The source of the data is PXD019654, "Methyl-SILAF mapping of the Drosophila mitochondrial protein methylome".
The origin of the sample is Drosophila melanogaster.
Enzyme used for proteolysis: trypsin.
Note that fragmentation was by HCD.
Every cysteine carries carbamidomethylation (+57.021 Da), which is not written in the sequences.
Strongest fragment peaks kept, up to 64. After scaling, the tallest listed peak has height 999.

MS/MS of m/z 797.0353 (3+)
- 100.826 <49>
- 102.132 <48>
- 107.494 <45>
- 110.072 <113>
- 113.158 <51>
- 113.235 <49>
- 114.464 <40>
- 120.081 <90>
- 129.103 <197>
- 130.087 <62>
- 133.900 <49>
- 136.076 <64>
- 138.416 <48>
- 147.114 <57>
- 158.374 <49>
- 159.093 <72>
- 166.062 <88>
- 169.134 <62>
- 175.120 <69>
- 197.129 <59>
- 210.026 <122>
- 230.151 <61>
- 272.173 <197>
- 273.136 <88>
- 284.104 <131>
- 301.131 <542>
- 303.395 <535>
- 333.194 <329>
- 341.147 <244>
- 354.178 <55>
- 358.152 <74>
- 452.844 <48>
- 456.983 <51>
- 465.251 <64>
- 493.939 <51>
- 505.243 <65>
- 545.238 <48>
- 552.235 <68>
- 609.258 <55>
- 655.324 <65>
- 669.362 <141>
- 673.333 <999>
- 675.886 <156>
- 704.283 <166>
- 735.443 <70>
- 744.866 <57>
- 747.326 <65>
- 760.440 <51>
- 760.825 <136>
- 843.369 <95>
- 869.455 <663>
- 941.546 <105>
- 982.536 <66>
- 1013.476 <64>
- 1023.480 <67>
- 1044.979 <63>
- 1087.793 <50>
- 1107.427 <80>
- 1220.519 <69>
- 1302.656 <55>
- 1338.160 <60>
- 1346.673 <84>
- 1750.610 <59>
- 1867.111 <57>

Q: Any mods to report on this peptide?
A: Yes. Mods: oxidation on M11.

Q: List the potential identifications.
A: YHGGHGPHSTM(ox)NDLPVPAGDWK, confident, 99%

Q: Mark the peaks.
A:
673.333: y6
869.455: y8
301.131: b2
333.194: y2
341.147: PAGD internal
129.103: y1-H2O
704.283: b13++
760.825: b14++
110.072: immonium H
843.369: b8
273.136: a2
358.152: b3
159.093: immonium W
552.235: b5
982.536: y9
505.243: y4
655.324: y6-H2O
136.076: immonium Y
1044.979: y20++
130.087: y1-NH3
169.134: PV-CO internal
197.129: PV internal
147.114: y1
609.258: b6

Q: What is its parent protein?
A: RH19679p (COX7B, Q9VVG5), residues 24 to 45.

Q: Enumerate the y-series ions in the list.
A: y1, y2, y4, y6, y8, y9 and y20.

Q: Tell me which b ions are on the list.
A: b2, b3, b5, b6, b8, b13 and b14.